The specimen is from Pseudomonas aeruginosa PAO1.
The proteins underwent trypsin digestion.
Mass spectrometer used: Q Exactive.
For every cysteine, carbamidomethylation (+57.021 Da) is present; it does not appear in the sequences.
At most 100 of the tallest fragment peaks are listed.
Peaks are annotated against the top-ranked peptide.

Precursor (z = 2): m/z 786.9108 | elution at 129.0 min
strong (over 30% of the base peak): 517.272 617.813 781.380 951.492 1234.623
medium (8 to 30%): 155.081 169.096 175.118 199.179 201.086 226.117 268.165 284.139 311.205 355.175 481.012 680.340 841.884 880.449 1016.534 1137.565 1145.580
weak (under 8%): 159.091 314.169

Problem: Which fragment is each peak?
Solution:
175.12,y1 +R
517.27,y5
680.34,y6 +Y
781.38,y7 +T
880.45,y8 +V
951.49,y9 +A
1137.57,y10 +W
1234.62,y11 +P
617.81,y11(2+)
268.17,b3 +IGP
155.08,int(GP)
169.10,int(PA)
226.12,int(GPA)
284.14,int(PW)
355.18,int(APW)
159.09,immonium W

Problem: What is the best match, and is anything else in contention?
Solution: IGPAPWAVTYGPSTR
Estimated probability: 99%

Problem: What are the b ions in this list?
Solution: b3.